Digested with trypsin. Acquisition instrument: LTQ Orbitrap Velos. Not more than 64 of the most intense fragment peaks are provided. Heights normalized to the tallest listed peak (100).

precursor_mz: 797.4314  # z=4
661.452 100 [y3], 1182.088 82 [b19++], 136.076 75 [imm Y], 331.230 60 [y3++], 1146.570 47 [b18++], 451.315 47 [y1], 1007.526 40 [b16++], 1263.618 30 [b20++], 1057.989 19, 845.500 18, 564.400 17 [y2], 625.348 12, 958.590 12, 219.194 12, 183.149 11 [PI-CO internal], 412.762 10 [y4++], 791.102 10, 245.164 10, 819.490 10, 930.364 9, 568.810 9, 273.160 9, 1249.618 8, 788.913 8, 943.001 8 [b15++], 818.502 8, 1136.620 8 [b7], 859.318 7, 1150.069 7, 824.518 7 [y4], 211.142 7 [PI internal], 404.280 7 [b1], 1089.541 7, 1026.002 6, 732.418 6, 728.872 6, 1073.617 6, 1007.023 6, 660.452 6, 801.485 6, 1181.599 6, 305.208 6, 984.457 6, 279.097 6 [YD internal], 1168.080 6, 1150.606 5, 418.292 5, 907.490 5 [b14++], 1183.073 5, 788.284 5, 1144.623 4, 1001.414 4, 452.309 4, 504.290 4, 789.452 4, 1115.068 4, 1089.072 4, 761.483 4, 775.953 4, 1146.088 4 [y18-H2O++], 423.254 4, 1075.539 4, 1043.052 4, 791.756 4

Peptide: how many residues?
23 residues.

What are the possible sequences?
[iTRAQ8plex]-VTIM[Oxidation]LEELLAAGHDAEYDAYPIK[iTRAQ8plex], probability 99%

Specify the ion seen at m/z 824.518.
For m/z 824.518, the assignment is y4: the last 4 residues (YPIK), charge 1+.

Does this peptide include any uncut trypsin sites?
It has none.

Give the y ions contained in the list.
y1, y2, y3 and y4.

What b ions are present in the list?
b1, b7, b14, b15, b16, b18, b19 and b20.